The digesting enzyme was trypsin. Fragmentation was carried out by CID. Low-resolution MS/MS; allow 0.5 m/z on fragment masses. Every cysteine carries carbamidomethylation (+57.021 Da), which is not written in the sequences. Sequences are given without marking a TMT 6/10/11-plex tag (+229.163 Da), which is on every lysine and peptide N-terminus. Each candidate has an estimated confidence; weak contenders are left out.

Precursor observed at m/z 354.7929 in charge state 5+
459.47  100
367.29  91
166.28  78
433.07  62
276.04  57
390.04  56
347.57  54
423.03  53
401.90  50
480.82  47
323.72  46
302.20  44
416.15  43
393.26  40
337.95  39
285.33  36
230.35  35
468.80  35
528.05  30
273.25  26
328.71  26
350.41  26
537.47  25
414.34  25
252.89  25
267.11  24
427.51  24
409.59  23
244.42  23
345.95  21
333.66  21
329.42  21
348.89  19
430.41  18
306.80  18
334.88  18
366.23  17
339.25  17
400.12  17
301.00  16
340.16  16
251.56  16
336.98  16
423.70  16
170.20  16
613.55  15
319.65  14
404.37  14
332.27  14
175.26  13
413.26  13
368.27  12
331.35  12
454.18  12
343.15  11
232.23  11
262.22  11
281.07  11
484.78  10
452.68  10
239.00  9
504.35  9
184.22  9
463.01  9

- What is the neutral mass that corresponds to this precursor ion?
  1768.928 Da; that is (m/z − 1.00728) times 5.

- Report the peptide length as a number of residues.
  12 residues in total.

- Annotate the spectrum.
  175.26 → y(1) +R
331.35 → y(2) +R
401.90 → y(6)²⁺
459.47 → y(7)²⁺ +D
528.05 → y(8)²⁺ +H
390.04 → y(9)³⁺ +L
423.03 → y(10)³⁺ +V
468.80 → y(11)³⁺ +H
367.29 → b(1) +H
504.35 → b(2) +H
252.89 → b(2)²⁺
302.20 → b(3)²⁺ +V
484.78 → b(6)²⁺ +LHD
323.72 → b(6)³⁺
613.55 → b(8)²⁺ +QE
480.82 → b(10)³⁺ +VD
339.25 → a(1)
368.27 → b(1)+i

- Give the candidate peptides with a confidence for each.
  HHVLHDQEVDRR, near certain